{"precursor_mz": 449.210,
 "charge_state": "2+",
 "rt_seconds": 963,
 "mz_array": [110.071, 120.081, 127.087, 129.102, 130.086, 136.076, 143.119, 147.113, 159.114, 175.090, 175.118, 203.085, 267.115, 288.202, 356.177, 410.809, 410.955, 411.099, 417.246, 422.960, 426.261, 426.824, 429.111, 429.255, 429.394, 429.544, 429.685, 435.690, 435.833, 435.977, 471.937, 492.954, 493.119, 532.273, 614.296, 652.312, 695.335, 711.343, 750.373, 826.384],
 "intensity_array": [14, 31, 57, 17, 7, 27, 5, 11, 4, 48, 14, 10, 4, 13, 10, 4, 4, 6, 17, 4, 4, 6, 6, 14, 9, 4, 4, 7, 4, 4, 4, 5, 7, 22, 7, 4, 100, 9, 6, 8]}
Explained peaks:
mz,ion
175.12,y1 +R
288.20,y2 +I
417.25,y3 +E
532.27,y4 +D
695.34,y5 +Y
826.38,y6 +M
203.09,b2 +AM
175.09,a2
136.08,Imm-Y
Match: AMYDEIR - very high, 99%
Cleavages seen: 6 of 6
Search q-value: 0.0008
Neutral mass: 896.405 Da
Residues whose order the peaks leave open: none

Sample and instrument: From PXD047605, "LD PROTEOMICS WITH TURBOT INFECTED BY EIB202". Source species: Scophthalmus maximus. Sample conditions: material: liver lipid droplets; time: 48 hours post-injection; treatment: PBS injection (control). Protein cleavage by trypsin. MS2 spectra: HCD, acquired on Q Exactive HF.